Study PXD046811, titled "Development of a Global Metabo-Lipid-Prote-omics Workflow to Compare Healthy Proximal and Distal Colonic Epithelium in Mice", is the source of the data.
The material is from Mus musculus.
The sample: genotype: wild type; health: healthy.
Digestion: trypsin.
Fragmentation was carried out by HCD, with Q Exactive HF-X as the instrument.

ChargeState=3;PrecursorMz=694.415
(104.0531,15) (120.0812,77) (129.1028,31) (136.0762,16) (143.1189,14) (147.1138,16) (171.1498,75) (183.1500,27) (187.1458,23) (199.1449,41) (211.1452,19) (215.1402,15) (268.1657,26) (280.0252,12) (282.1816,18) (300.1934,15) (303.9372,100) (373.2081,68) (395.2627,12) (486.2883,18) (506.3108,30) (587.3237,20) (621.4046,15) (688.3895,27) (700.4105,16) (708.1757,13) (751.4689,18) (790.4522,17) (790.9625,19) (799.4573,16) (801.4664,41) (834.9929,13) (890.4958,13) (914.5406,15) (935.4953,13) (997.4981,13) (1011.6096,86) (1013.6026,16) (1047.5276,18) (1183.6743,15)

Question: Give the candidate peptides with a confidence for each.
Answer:
  VVTIAPGLFATPLLTTLPEK	99%

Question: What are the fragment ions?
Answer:
y1 147.1138
y3 373.2081
y4 486.2883
y6 688.3895
y7 801.4664
y8 914.5406
y9 1011.6096
y9++ 506.3108
y11 1183.6743
y15++ 799.4573
y16++ 834.9929
b2 199.1449
b3 300.1934
b8 751.4689
y1-H2O 129.1028
y15-H2O++ 790.4522
y15-NH3++ 790.9625
b3-H2O 282.1816
b4-H2O 395.2627
a2 171.1498
PL-CO internal 183.1500
TI-CO internal 187.1458
PL internal 211.1452
TI internal 215.1402
PGL internal 268.1657
immonium F 120.0812

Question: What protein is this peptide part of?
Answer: 3-hydroxyacyl-CoA dehydrogenase type-2 (Hsd17b10, O08756), residues 193 to 212.